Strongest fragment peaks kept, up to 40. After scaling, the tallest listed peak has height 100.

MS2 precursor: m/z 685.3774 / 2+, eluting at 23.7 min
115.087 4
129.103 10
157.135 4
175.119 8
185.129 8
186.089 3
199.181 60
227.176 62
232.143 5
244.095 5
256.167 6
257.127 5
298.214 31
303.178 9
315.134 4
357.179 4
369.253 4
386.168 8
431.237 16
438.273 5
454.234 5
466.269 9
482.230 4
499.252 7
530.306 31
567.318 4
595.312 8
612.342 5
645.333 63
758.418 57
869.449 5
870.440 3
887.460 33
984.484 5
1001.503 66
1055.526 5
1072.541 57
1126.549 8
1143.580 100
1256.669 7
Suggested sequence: ILAANEIDVQAGR (99%)
PTMs: none | Elemental formula: C58H100N18O20 | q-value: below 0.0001 | Protein: Gamma-glutamyl phosphate reductase (proA, A0A1M6FHS5) | Precursor neutral mass: 1368.740 Da
Identified fragments:
157.135  internal LA-CO
175.119  y1
185.129  internal LA
186.089  internal AN
199.181  a2
227.176  b2
232.143  y2
244.095  internal NE
256.167  internal LAA
257.127  internal AAN
298.214  b3
303.178  y3
357.179  internal NEI
369.253  b4
386.168  internal AANE
431.237  y4
466.269  b5-NH3
530.306  y5
595.312  b6-NH3
612.342  b6
645.333  y6
758.418  y7
869.449  y8-H2O
870.440  y8-NH3
887.460  y8
984.484  y9-NH3
1001.503  y9
1072.541  y10
1126.549  y11-NH3
1143.580  y11
1256.669  y12

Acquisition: The sample was sourced from Desulfofundulus sp. TPOSR. Experimental condition: strain: TPOSR (DSM 110707); genome: GCF_011393055.1; material: cells; treatment: lactate (20 mM) as electron donor; time: mid-exponential phase. The sample was digested using trypsin. Instrument = Orbitrap Exploris 480; fragmentation = HCD.